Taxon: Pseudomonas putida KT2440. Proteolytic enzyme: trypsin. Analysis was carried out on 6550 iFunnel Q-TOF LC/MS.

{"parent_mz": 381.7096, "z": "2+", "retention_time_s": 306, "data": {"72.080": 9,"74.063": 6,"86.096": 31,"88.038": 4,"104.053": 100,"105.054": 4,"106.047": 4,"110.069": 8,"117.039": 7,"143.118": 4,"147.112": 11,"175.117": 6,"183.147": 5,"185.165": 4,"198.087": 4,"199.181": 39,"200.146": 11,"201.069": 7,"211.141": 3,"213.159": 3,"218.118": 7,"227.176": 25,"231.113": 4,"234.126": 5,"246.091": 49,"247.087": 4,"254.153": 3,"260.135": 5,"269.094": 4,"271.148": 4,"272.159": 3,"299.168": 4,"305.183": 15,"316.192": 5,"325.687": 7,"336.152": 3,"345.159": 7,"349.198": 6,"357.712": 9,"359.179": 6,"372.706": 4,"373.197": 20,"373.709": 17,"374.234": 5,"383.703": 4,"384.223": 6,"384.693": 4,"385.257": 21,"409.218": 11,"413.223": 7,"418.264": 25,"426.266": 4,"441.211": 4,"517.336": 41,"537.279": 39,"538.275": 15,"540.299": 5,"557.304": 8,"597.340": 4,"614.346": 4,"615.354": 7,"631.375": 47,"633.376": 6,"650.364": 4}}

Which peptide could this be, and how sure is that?
MNVISAK
Chance of being right: 95%

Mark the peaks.
147.112 y1
305.183 y3
418.264 y4
517.336 y5
631.375 y6
316.192 y6++
246.091 b2
345.159 b3
614.346 y6-NH3
441.211 b4-NH3
372.706 precursor-H2O++
373.197 precursor-NH3++
185.165 int(VI-CO)
213.159 int(VI)
272.159 int(ISA)
72.080 Imm-V
86.096 Imm-L/I
104.053 Imm-M

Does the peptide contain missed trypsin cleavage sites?
There are none.

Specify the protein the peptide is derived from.
Glutamate / aspartate ABC transporter-periplasmic binding protein (gltI, Q88NY2), residues 179 to 185.